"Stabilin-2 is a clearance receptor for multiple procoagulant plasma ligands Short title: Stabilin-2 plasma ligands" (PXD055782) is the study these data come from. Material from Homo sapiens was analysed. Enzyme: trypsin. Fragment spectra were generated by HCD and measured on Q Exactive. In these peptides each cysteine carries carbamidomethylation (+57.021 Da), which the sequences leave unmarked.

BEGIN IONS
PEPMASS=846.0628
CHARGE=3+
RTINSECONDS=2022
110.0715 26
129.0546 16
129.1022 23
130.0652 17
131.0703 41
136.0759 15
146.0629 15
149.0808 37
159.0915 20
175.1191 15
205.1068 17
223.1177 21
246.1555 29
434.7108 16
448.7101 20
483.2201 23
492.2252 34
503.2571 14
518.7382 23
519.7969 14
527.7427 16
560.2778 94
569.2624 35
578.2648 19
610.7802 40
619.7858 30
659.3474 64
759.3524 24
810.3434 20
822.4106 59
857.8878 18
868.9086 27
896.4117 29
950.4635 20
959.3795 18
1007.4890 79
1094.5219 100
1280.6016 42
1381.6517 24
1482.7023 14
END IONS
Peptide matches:
* (+26)-NNYRNAHSATTWSGQYVGGAEAR - 85%
Precursor mass error: +1.0 ppm | Matched intensity: 73% | Organism: Streptomyces avidinii
Labelled peaks:
m/z 110.0715: imm(H)
m/z 136.0759: imm(Y)
m/z 159.0915: imm(W)
m/z 175.1191: y_1
m/z 246.1555: y_2
m/z 448.7101: b_7++
m/z 483.2201: b_8-H2O++
m/z 492.2252: b_8++
m/z 503.2571: y_5
m/z 518.7382: b_9-H2O++
m/z 527.7427: b_9++
m/z 560.2778: y_6
m/z 569.2624: b_10-H2O++
m/z 578.2648: b_10++
m/z 619.7858: b_11-H2O++
m/z 659.3474: y_7
m/z 759.3524: b_6
m/z 822.4106: y_8
m/z 857.8878: b_15++
m/z 896.4117: b_7
m/z 950.4635: y_9
m/z 1007.4890: y_10
m/z 1094.5219: y_11
m/z 1280.6016: y_12
m/z 1381.6517: y_13
m/z 1482.7023: y_14